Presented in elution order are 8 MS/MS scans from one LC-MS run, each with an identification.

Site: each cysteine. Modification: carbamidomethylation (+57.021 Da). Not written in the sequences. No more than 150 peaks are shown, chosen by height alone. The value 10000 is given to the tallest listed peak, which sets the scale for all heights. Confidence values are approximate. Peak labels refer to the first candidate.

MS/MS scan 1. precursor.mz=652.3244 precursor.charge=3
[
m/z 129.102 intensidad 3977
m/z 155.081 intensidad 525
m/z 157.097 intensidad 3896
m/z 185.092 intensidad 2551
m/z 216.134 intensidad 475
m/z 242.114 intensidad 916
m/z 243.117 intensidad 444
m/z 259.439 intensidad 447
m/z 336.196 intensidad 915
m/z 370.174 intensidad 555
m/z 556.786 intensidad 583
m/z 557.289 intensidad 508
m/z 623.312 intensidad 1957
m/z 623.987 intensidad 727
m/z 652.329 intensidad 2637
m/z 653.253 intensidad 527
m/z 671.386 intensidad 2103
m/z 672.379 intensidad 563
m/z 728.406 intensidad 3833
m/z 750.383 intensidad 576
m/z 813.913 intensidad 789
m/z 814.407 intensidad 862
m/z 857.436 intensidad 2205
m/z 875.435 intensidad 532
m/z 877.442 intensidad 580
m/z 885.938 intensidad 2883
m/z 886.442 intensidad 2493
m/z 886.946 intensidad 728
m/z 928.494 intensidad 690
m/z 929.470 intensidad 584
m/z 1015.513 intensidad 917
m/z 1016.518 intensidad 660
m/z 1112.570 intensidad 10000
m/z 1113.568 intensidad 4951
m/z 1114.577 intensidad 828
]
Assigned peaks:
y11	1112.57
y11 isotope	1113.57
a2	157.10
y7	728.41
y19++	885.94
parent+++	652.33
b2	185.09
y19++ isotope	886.44
y8	857.44
y6	671.39
y20+++	623.31
y10	1015.51
b3	242.11
y6++	336.20
y17++ isotope	814.41
y11 2nd isotope	1114.58
y17++	813.91
y19++ 2nd isotope	886.95
y9	928.49
y10 isotope	1016.52
y11++	556.79
y19-NH3++	877.44
int. PGSGA	370.17
int. PG	155.08
y11++ isotope	557.29
int. SK	216.13
Match: SPGSGAGNSKPSAEGPTVQAR (0.90)
Organism: Solanum lycopersicum

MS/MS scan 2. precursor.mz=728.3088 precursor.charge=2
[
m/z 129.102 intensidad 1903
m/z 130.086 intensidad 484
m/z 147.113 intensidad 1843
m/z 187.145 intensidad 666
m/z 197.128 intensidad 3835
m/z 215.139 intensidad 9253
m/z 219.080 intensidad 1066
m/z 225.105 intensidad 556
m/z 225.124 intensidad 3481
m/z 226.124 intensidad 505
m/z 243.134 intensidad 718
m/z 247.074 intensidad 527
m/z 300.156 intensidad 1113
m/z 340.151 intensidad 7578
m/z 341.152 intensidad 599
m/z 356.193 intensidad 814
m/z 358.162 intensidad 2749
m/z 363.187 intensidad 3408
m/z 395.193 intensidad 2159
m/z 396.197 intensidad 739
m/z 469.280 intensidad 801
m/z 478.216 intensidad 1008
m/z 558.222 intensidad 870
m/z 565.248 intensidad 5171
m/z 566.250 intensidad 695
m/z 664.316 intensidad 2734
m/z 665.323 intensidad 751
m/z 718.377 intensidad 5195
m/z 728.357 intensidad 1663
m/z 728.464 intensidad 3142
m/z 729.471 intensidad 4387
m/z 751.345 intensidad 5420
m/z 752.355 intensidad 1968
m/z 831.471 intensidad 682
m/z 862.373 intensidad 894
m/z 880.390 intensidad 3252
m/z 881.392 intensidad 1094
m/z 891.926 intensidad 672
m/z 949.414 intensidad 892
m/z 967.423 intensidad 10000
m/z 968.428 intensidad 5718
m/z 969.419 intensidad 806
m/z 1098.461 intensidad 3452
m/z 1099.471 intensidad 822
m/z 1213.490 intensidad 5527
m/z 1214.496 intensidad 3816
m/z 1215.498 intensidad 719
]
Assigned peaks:
y9	967.42
a2	215.14
b3-H2O	340.15
y9 isotope	968.43
y11	1213.49
y7	751.35
y5	565.25
y11 isotope	1214.50
b2-H2O	225.12
y10	1098.46
y3	363.19
y8	880.39
b3	358.16
y6	664.32
y7 isotope	752.36
y1-H2O	129.10
y1	147.11
y8 isotope	881.39
int. MS	219.08
y4	478.22
y8-H2O	862.37
y9-H2O	949.41
b5-H2O	558.22
y10 isotope	1099.47
y6 isotope	665.32
y11 2nd isotope	1215.50
b2	243.13
y5 isotope	566.25
b3-H2O isotope	341.15
int. DM	247.07
y1-NH3	130.09
Match: ELDMSESVSDSEK (0.99)
Organism: Solanum lycopersicum

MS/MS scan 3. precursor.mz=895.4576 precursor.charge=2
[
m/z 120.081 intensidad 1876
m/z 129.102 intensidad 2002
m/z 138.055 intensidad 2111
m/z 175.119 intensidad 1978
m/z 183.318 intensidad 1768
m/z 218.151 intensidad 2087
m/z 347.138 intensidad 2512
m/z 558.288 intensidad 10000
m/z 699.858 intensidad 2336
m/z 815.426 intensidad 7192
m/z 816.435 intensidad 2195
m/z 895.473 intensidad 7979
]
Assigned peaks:
y5	558.29
y8	815.43
b3	347.14
y8 isotope	816.44
y2	218.15
y1-H2O	129.10
Match: AM(+15.99)QVDTTLVGLSPQDAK (0.90)
Organism: Solanum lycopersicum

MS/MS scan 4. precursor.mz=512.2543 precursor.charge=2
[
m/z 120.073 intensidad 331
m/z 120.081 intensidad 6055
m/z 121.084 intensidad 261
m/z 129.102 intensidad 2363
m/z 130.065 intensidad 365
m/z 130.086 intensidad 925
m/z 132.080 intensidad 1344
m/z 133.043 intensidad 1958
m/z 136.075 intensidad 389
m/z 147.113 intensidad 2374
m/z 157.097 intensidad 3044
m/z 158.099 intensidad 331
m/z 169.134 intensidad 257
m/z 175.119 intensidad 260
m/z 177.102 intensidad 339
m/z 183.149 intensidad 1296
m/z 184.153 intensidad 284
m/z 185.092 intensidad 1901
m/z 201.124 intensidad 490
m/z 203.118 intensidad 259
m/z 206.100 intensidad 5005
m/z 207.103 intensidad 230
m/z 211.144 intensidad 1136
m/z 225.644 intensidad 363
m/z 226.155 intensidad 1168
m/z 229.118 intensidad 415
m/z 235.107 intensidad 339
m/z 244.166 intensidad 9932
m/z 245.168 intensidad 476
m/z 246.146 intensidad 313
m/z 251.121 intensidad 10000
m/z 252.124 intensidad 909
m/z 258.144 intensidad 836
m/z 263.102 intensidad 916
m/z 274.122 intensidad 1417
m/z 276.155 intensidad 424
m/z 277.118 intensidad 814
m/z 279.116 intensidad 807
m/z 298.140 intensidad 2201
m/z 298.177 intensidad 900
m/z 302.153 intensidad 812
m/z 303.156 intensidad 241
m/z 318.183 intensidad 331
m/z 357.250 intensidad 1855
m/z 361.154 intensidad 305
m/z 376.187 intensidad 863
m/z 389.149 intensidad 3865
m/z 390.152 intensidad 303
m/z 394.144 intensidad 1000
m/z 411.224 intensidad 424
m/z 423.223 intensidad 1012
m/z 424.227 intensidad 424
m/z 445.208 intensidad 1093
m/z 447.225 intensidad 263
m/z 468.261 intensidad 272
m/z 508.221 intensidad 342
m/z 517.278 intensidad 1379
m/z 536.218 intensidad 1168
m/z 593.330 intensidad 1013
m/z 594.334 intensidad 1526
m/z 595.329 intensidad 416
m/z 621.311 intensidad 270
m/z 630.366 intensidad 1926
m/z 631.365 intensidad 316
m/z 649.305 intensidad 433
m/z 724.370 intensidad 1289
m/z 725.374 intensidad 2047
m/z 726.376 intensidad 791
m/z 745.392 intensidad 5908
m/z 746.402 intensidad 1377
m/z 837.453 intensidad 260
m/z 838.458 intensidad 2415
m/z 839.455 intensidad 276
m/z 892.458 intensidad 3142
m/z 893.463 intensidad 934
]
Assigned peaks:
a2	251.12
y2	244.17
imm. F	120.08
y6	745.39
int. DLC	389.15
y7	892.46
y1	147.11
y1-H2O	129.10
imm. C(cam)	133.04
y5	630.37
y3	357.25
int. LC	274.12
y4	517.28
y6 isotope	746.40
int. LP-CO	183.15
int. FDLC	536.22
y2-H2O	226.16
int. LP	211.14
b3	394.14
y7 isotope	893.46
y1-NH3	130.09
int. FD	263.10
a2 isotope	252.12
int. FDL	376.19
b2	279.12
int. DL-CO	201.12
y2 isotope	245.17
int. DL	229.12
int. FD-CO	235.11
y5 isotope	631.37
int. DLC isotope	390.15
int. LP-CO isotope	184.15
imm. F isotope	121.08
Match: MFDLCLPK (0.99)
Organism: Solanum lycopersicum

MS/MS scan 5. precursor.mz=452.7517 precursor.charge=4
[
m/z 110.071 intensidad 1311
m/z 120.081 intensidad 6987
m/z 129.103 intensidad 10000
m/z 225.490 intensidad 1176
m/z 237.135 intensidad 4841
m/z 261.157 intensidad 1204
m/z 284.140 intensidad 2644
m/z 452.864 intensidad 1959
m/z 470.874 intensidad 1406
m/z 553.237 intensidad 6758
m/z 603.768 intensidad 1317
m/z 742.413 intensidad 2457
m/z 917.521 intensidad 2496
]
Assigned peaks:
y1-H2O	129.10
imm. F	120.08
b5	553.24
b2	237.14
int. PW	284.14
y7	917.52
imm. H	110.07
y2	261.16
Match: HVSNDLPKPWFLLNK (0.90)

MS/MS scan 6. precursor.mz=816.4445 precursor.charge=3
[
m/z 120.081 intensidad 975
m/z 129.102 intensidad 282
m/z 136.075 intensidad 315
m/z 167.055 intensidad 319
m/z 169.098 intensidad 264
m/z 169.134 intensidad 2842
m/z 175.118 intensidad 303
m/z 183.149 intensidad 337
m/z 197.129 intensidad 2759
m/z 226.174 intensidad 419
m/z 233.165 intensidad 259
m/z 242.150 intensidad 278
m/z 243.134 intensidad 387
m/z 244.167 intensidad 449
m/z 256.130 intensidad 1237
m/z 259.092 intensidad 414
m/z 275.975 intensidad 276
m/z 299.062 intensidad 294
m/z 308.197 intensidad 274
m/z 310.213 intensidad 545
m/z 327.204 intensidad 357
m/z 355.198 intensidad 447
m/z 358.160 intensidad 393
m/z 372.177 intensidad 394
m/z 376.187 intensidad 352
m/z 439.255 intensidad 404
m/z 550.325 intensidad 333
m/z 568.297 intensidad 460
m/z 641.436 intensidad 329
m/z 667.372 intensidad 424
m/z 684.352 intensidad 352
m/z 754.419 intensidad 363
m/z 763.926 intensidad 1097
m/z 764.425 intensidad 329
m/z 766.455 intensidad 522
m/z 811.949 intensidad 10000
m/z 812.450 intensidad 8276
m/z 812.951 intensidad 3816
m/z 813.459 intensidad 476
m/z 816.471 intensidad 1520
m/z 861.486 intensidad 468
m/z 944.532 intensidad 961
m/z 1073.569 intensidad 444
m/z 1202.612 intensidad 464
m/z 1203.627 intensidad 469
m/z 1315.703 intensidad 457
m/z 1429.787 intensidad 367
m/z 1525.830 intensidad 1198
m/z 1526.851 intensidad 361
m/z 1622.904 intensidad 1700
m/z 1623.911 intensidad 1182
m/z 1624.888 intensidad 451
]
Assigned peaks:
y14++	811.95
y14++ isotope	812.45
y14++ 2nd isotope	812.95
int. PV-CO	169.13
int. PV	197.13
y14	1622.90
b3	256.13
y13	1525.83
y14 isotope	1623.91
y8	944.53
int. PVI	310.21
y14++ 3rd isotope	813.46
y15++	861.49
y10	1202.61
int. PVIEE	568.30
y11	1315.70
b4	355.20
y9	1073.57
int. EE	259.09
int. PVIE	439.26
int. IEE	372.18
int. EEV	358.16
int. IE	243.13
y13-H2O++	754.42
a4	327.20
int. PPLLE	550.33
y1	175.12
int. PPL	308.20
int. AP	169.10
Match: SAPVIEEVPPLLEEGGKLEVWR (0.90)
Organism: Solanum lycopersicum

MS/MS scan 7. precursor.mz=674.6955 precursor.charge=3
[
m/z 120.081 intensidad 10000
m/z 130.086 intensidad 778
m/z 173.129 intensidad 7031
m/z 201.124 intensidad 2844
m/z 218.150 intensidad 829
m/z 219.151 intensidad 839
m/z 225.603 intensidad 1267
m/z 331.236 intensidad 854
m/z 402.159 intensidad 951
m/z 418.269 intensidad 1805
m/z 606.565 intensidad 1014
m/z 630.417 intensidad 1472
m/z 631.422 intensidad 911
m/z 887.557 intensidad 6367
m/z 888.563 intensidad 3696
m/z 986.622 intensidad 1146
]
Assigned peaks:
imm. F	120.08
a2	173.13
y9	887.56
y9 isotope	888.56
b2	201.12
y4	418.27
y6	630.42
y10	986.62
y6 isotope	631.42
y3	331.24
y2	218.15
y1-NH3	130.09
Match: TVDTTGAGDAFVGSLLVSIAK (0.90)
Organism: Solanum lycopersicum

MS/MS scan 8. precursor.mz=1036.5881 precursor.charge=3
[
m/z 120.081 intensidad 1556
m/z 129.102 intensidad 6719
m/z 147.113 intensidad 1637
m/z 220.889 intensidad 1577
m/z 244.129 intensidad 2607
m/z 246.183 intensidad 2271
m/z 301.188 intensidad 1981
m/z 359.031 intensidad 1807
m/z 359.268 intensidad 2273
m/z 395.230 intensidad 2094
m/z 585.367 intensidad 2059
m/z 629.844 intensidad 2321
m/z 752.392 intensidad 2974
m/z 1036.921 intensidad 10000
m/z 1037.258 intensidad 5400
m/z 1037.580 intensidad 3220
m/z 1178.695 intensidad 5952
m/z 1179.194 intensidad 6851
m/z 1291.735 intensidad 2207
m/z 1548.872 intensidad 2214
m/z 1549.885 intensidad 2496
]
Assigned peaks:
y23++ isotope	1179.19
y1-H2O	129.10
y23++	1178.70
b7	752.39
int. DK	244.13
y14 isotope	1549.89
b13-H2O++	629.84
y3	359.27
y2	246.18
y14	1548.87
y11	1291.74
b4	395.23
y5	585.37
y1	147.11
Match: (-17.03)-QAIVDKNPVVASAALVSGIHLLQTNPEIVK (0.90)
Organism: Solanum lycopersicum

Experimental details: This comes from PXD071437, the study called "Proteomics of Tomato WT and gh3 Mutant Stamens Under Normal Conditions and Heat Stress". Species sampled: Solanum lycopersicum. Sample details: strain: Micro-Tom; material: stamens from 10 mm floral buds. Protease used: trypsin. Spectra from Q Exactive.